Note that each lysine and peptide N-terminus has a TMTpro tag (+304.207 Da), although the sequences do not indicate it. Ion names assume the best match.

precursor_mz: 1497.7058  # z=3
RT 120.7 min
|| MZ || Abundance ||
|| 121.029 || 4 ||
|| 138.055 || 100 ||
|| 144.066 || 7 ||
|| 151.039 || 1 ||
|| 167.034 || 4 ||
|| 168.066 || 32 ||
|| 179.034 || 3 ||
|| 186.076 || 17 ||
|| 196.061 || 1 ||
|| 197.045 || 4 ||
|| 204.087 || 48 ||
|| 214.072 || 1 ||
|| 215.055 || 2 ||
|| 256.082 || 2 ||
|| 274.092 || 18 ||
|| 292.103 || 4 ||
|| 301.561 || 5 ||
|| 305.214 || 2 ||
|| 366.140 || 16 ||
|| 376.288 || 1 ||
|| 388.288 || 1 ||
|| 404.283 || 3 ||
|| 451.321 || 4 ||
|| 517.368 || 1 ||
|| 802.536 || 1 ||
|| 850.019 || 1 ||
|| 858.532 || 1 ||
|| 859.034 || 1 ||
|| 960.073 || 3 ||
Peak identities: 138.06 -> ox HexNAc fragment; 144.07 -> ox HexNAc fragment; 168.07 -> ox HexNAc-2H2O; 186.08 -> ox HexNAc-H2O; 204.09 -> ox HexNAc; 274.09 -> ox NeuAc-H2O; 292.10 -> ox NeuAc; 305.21 -> whole tag; 366.14 -> ox HexHexNAc; 376.29 -> a(1); 404.28 -> b(1); 451.32 -> y(1); 517.37 -> b(2); 802.54 -> b(5); 858.53 -> Y0++; 859.03 -> Y0++ M+1; 960.07 -> Y1++
Peptide: VLTLANFTTK, glycosylated (about 2774 Da of glycan, composition uncertain), taking the precursor as the M+1 isotope peak (90%)

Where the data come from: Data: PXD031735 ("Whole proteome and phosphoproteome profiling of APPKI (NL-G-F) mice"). This one is from Mus musculus. The protease here was trypsin. How were the spectra acquired? On Q Exactive HF, using HCD.